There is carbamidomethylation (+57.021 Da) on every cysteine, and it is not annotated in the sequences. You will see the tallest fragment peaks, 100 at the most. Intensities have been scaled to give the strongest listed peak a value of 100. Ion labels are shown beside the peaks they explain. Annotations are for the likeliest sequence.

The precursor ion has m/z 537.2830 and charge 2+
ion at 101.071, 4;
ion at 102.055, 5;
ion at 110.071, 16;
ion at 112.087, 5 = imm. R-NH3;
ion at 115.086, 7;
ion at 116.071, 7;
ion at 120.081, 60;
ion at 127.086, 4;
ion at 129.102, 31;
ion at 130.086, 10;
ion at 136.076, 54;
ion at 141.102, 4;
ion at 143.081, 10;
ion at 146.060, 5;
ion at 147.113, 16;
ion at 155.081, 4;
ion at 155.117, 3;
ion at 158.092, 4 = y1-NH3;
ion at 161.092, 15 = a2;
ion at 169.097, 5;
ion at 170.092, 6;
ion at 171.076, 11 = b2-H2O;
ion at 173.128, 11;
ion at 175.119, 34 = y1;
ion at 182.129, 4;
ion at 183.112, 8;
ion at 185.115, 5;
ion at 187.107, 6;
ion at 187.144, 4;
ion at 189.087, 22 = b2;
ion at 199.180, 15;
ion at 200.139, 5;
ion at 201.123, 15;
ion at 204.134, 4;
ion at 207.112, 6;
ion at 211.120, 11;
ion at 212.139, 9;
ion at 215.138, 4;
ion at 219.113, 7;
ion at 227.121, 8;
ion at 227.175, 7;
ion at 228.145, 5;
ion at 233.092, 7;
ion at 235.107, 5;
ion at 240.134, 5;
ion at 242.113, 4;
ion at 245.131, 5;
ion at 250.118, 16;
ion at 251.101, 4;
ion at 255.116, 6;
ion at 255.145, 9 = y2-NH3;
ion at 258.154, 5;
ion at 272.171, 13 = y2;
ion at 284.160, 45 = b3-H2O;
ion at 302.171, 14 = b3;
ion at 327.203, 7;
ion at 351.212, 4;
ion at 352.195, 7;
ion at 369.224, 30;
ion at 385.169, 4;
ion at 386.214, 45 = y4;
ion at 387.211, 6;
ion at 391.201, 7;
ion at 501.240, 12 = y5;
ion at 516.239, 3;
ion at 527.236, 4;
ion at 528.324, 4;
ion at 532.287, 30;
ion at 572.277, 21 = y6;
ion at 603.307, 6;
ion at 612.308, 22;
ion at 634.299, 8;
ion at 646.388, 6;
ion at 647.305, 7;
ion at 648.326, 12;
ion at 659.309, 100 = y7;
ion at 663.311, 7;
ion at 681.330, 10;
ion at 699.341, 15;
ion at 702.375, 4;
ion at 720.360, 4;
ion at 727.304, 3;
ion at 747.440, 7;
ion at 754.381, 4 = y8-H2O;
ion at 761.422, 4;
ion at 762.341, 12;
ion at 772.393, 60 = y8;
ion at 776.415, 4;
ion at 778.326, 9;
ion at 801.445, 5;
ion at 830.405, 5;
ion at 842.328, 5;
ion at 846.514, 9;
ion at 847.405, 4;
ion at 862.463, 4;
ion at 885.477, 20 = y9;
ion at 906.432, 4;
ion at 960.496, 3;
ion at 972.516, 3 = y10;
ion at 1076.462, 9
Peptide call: TSLLSADGGPR
ID confidence: 99%
PTMs: none
Molecular formula: C44H76N14O17
Theoretical neutral mass: 1072.5513 Da
Explained intensity: 37%
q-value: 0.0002
Source protein: Suppressor APC domain-containing protein 2 (SAPCD2, Q86UD0)
Protein positions: 93-103
Residues the ladder does not order: none

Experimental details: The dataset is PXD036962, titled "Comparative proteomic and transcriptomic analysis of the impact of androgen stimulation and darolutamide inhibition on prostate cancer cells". The sample was prepared from Homo sapiens. Experimental condition: strain: VCaP; material: prostate cancer cell line. Enzyme used for proteolysis: trypsin. The fragmentation method was HCD, and the measurements were made on Q Exactive Plus.